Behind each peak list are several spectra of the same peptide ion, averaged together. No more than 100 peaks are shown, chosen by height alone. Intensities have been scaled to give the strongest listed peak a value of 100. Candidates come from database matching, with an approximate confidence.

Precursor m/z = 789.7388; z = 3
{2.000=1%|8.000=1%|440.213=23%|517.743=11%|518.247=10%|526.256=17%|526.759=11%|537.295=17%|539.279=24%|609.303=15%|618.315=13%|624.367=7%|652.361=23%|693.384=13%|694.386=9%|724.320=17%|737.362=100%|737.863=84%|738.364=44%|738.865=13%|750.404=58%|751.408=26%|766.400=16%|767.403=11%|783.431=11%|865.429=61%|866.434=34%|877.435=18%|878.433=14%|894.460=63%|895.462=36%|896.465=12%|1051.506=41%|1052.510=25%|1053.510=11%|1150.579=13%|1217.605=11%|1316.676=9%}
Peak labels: 537.30 -> y5 | 693.38 -> y7 +GV | 750.40 -> y8 +G | 865.43 -> y9 +D | 1051.51 -> y10 +W | 526.26 -> y10 2+ | 1150.58 -> y11 +V | 737.36 -> y14 2+ +PPE | 440.21 -> b3 +IYY | 539.28 -> b4 +V | 652.36 -> b5 +L | 766.40 -> b6 +N | 894.46 -> b7 +Q | 1217.61 -> b10 +PPE | 1316.68 -> b11 +V | 517.74 -> y10-NH3 2+ | 877.44 -> b7-NH3 | 624.37 -> a5 | 609.30 -> internal-PPEVW | 724.32 -> internal-PPEVWD | 518.25 -> y10-NH3 2+ M+1 | 526.76 -> y10 2+ M+1 | 694.39 -> y7 M+1 | 737.86 -> y14 2+ M+1 | 738.36 -> y14 2+ M+2 | 738.87 -> y14 2+ M+3 | 751.41 -> y8 M+1 | 767.40 -> b6 M+1 | 866.43 -> y9 M+1 | 878.43 -> b7-NH3 M+1 | 895.46 -> b7 M+1 | 896.47 -> b7 M+2 | 1052.51 -> y10 M+1 | 1053.51 -> y10 M+2
Top candidate: IYYVLNQPPEVWDGGVGFVSK [confident, 99%]
Modifications: none
Elemental formula: C113H163N25O31
Calculated monoisotopic mass: 2366.1947 Da
Share of listed intensity explained: 97%
Cleavages seen: 11 of 20
Order not fixed by the main ion series: I1-Y3, P8-E10, G15-V16, G17-K21

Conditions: This sample is of Zea mays origin. Fragmentation was carried out by CID.